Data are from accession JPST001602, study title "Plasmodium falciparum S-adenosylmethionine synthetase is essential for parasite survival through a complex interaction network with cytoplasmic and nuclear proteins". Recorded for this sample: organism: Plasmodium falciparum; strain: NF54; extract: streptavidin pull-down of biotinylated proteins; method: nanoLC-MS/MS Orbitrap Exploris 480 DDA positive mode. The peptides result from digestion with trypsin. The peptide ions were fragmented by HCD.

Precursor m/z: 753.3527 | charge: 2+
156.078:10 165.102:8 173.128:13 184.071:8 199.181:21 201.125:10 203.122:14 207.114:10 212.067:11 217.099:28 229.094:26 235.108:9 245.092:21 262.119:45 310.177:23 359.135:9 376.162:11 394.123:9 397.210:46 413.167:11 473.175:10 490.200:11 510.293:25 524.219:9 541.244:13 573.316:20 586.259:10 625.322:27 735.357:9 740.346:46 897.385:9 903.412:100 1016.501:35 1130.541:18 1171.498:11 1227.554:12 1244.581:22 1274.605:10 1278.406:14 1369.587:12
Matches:
- FNNNLYDDISYK	very high, 99%
Elemental formula: C68H96N16O23
Mass error: +4.9 ppm
Residues whose order the peaks leave open: F1-N2, Y11-K12
Ions assigned:
156.078 10 n/a
165.102 8 n/a
173.128 13 internal IS-CO
184.071 8 n/a
199.181 21 n/a
201.125 10 internal IS
203.122 14 n/a
207.114 10 n/a
212.067 11 n/a
217.099 28 n/a
229.094 26 internal NN
235.108 9 n/a
245.092 21 b2-NH3
262.119 45 b2
310.177 23 y2
359.135 9 b3-NH3
376.162 11 b3
394.123 9 internal YDD
397.210 46 y3
413.167 11 n/a
473.175 10 b4-NH3
490.200 11 b4
510.293 25 y4
524.219 9 n/a
541.244 13 n/a
573.316 20 n/a
586.259 10 b5-NH3
625.322 27 y5
735.357 9 n/a
740.346 46 y6
897.385 9 n/a
903.412 100 y7
1016.501 35 y8
1130.541 18 y9
1171.498 11 n/a
1227.554 12 y10-NH3
1244.581 22 y10
1274.605 10 n/a
1278.406 14 n/a
1369.587 12 n/a